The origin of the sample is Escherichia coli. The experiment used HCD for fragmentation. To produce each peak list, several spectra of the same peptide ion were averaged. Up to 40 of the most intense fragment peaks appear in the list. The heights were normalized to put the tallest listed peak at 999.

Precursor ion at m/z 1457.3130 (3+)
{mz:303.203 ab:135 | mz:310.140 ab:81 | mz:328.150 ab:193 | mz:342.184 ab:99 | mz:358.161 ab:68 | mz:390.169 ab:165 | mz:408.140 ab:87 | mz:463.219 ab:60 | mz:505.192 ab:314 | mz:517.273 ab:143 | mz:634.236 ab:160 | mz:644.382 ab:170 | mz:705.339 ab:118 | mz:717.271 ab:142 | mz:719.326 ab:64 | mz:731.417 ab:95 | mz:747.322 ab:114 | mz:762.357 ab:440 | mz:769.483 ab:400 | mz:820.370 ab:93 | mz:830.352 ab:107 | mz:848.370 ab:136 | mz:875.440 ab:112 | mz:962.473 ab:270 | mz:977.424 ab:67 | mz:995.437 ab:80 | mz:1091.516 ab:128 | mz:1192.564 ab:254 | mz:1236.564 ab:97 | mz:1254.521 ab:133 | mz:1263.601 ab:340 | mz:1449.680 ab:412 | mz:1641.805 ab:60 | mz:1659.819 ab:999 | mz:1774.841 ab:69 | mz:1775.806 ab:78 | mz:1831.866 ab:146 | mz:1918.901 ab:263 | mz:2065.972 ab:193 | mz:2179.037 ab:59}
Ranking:
- VSIDTSSLQYENDDLM[+15.9949]RPDFNN[+0.9840]DDYAIAC[+57.0215]C[+57.0215]VSPMIVGK (confidence 0.20)
- VSIDTSSLQYENDDLM[+15.9949]RPDFN[+0.9840]NDDYAIAC[+57.0215]C[+57.0215]VSPMIVGK (confidence 0.20)
- VSIDTSSLQYEN[+0.9840]DDLM[+15.9949]RPDFNNDDYAIAC[+57.0215]C[+57.0215]VSPMIVGK (confidence 0.20)
- anything else (confidence 0.40)
The peaks do not settle the modification site.
Marked peaks for the leading candidate: 303.203 y3, 644.382 y6, 731.417 y7, 1263.601 y22-NH3++, 1775.806 y30-NH3++, 1831.866 y31-H2O++, 1918.901 y33-H2O++